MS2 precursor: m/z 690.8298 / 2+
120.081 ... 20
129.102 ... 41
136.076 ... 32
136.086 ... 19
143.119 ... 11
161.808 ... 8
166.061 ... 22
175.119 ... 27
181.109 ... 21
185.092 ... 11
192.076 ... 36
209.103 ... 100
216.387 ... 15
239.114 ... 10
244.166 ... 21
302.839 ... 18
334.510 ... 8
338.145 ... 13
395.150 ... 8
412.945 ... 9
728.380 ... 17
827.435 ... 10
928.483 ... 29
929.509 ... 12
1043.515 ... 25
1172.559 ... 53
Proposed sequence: AHEDTVNYLYR
Est. probability: 0.99
Other candidates: none
Modifications: none
Theoretical neutral mass: 1379.6470 Da
Precursor error: -1.4 ppm
Explained intensity: 52%
Cleavages seen: 5 of 10
Precursor neutral mass: 1379.645 Da
Order not shown by the fragments: A1-H2, V6-Y10
Annotation: 136.076 = immonium Y | 175.119 = y1 | 181.109 = a2 | 209.103 = b2 | 338.145 = b3 | 827.435 = y6 | 928.483 = y7 | 1043.515 = y8 | 1172.559 = y9

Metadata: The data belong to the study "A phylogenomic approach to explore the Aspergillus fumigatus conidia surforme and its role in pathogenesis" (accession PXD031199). Conditions of this sample: material: conidial surface peptides (trypsin shaving); medium: potato dextrose agar. The proteins had been digested by trypsin. Instrument | Q Exactive HF.